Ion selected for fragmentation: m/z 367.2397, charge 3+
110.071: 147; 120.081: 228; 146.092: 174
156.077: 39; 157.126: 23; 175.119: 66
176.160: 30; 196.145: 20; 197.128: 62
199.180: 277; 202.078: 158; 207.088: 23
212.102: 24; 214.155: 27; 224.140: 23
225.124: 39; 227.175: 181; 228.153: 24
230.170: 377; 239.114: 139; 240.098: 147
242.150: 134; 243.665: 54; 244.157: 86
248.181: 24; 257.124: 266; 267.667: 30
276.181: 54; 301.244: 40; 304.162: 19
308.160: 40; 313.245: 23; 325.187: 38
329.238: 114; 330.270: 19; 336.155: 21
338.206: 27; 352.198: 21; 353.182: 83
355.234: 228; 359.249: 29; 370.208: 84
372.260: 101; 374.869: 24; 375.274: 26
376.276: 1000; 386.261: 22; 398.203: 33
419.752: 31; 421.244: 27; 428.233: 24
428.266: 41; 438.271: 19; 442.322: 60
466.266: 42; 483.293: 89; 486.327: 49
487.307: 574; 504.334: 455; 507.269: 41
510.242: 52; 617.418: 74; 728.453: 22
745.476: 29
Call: IIQQLQK[TMT6plex] (0.99)
Modifications: a TMT 6/10/11-plex tag on K7
Molecular formula: C47[13C]4H91N12[15N]O13
Calculated mass: 1098.6964 Da
Error: +0.8 ppm
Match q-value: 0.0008
Precursor neutral mass: 1098.697 Da
Residues whose order the peaks leave open: none
Labelled peaks: 199.180 a2; 214.155 internal IQ-CO; 227.175 b2; 230.170 tag ion; 242.150 internal IQ; 244.157 y2-NH3 2+; 257.124 internal QQ; 338.206 b3-NH3; 355.234 b3; 359.249 y1-NH3; 370.208 internal IQQ; 376.276 y1; 466.266 b4-NH3; 483.293 b4; 486.327 y2-H2O; 487.307 y2-NH3; 504.334 y2; 617.418 y3; 728.453 y4-NH3; 745.476 y4

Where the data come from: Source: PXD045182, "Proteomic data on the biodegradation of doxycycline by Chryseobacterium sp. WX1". This sample is of Chryseobacterium sp. P567 origin. The protein sample was treated with trypsin for digestion. Fragmentation: HCD; instrument: Orbitrap Exploris 480.